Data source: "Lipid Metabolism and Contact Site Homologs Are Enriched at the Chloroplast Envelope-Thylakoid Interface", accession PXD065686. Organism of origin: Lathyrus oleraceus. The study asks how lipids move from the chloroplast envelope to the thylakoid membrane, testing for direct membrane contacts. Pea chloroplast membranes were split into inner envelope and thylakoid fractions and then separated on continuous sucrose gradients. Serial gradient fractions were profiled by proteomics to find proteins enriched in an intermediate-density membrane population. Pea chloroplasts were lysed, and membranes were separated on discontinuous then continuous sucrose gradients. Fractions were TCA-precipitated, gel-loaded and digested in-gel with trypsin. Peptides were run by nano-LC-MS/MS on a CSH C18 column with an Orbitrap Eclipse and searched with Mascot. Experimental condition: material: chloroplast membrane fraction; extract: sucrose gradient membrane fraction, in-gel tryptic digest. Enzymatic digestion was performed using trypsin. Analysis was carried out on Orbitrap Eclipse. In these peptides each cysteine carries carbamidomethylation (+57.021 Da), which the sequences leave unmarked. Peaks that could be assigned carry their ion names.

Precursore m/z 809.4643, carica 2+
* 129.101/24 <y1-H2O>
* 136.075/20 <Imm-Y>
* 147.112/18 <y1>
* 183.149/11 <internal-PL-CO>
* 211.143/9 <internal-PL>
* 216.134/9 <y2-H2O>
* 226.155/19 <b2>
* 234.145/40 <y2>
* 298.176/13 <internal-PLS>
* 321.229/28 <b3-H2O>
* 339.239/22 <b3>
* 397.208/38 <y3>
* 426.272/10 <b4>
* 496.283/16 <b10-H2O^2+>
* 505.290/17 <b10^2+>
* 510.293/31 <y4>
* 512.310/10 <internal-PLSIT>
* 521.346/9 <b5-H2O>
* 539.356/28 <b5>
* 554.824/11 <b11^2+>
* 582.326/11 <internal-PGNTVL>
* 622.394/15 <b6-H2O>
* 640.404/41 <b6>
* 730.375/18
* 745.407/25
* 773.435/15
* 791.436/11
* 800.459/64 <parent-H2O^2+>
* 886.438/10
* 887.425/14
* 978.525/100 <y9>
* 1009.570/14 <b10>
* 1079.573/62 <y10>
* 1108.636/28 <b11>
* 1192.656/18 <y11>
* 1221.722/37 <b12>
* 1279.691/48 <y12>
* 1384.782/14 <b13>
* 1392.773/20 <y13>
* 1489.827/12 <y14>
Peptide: KPLSITPGNTVLYSK, 0.99
Molecular formula: C74H124N18O22; Calculated mass: 1616.9138 Da; Mass error: +0.2 ppm; Share of listed intensity explained: 90%; Bond coverage: 11 of 14; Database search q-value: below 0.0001; Neutral mass: 1616.914 Da